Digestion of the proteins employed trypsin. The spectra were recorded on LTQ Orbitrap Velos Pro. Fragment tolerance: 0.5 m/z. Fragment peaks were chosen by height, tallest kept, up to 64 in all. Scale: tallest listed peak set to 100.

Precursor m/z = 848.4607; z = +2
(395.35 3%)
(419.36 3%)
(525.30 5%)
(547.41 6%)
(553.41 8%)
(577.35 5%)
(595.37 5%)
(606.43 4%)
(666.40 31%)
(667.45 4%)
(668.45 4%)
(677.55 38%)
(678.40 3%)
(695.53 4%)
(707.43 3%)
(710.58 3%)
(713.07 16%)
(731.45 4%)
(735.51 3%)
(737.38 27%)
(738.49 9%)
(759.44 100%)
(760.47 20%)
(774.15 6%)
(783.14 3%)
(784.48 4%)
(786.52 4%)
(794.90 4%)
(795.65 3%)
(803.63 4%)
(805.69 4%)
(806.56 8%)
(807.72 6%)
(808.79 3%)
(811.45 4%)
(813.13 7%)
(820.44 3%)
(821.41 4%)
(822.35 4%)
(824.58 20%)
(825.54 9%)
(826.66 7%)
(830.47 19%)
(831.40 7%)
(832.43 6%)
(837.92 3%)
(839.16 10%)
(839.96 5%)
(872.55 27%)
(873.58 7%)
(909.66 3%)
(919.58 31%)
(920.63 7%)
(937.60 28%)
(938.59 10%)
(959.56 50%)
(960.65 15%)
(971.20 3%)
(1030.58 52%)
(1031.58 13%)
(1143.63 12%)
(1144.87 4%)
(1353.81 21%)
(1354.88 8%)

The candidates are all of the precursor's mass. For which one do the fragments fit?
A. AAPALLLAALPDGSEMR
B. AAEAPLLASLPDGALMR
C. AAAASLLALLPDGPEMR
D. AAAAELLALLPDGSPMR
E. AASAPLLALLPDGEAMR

AAEAPLLASLPDGALMR, option B.

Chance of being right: 99%
Matched peaks: 419.36 y3, 525.30 a6, 547.41 y5, 553.41 b6, 666.40 b7, 667.45 b7 iso1, 677.55 y13++, 713.07 y14++, 737.38 b8, 738.49 b8 iso1, 759.44 y7, 760.47 y7 iso1, 806.56 b9-H2O, 813.13 y16++, 824.58 b9, 825.54 b9 iso1, 872.55 y8, 873.58 y8 iso1, 919.58 b10-H2O, 920.63 b10-H2O iso1, 937.60 b10, 938.59 b10 iso1, 959.56 y9, 960.65 y9 iso1, 1030.58 y10, 1031.58 y10 iso1, 1143.63 y11, 1353.81 y13, 1354.88 y13 iso1